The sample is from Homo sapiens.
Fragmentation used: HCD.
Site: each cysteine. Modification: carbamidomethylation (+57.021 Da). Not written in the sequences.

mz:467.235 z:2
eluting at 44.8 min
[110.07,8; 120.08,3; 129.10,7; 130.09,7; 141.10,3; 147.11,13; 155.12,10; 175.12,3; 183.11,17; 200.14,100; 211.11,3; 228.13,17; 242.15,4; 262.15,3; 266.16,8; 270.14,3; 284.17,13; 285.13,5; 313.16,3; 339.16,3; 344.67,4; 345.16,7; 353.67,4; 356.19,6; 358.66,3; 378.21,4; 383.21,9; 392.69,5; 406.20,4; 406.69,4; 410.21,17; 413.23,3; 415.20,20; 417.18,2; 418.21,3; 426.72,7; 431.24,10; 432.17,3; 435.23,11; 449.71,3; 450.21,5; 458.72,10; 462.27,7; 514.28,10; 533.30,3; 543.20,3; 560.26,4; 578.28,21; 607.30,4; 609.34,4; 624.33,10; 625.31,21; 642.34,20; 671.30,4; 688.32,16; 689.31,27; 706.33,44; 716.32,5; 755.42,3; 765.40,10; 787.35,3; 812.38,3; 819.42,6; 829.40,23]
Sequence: NLQM(+15.99)FHK
Chance of being right: 99%
Share of listed intensity explained: 64%
Bond coverage: 6 of 6
Precursor neutral mass: 932.455 Da
Residues whose order the peaks leave open: none
Identified fragments:
ion	m/z
a2	200.14
y5	706.33
y5-NH3	689.31
y4	578.28
y5-CH4SO	642.34
b2	228.13
y6++	410.21
y2	284.17
y1	147.11
precursor-CH4SO++	435.23
y3	431.24
precursor-NH3++	458.72
y4-CH4SO	514.28
y2-H2O	266.16
immonium H	110.07
y1-H2O	129.10
y1-NH3	130.09
y5-NH3++	345.16
b3	356.19
y6	819.42
internal FH	285.13
internal LQ	242.15
y6-CH4SO++	378.21
y5++	353.67
immonium F	120.08
y3-H2O	413.23
b6	787.35
b2-NH3	211.11
b3-NH3	339.16
y6-CH4SO	755.42
internal M(+15.99)FH	432.17